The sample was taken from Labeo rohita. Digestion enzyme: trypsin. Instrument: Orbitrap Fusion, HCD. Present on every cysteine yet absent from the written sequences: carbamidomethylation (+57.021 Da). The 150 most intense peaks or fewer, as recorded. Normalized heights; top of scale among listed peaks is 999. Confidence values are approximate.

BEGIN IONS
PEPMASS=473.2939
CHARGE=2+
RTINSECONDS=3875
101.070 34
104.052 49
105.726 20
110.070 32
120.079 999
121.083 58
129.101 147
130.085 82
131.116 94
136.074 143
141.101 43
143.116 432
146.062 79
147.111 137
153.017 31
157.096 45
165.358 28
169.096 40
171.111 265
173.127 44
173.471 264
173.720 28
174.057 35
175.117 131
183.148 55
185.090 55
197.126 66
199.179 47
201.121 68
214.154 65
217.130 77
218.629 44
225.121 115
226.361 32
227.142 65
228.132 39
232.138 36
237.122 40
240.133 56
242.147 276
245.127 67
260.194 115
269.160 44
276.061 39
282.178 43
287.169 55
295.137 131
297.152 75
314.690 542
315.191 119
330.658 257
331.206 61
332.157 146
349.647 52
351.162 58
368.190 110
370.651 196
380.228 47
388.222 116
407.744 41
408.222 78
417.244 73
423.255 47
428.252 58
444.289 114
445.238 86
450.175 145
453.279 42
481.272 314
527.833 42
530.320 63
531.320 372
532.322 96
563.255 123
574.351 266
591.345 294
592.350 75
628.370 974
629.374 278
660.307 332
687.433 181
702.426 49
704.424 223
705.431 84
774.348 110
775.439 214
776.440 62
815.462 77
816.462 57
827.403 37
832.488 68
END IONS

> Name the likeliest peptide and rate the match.
IQLPAYLK
Probability: 99%

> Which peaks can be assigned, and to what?
Q immonium 101.070
y(1)-H2O 129.101
y(1)-NH3 130.085
Y immonium 136.074
y(1) 147.111
a(2) 214.154
b(2)-NH3 225.121
b(2) 242.147
y(2) 260.194
y(3) 423.255
y(5) 591.345
y(5) iso1 592.350
y(6) 704.424
y(6) iso1 705.431
y(7)-NH3 815.462
y(7)-NH3 iso1 816.462
y(7) 832.488

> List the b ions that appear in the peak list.
b2.

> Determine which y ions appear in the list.
y1, y2, y3, y5, y6 and y7.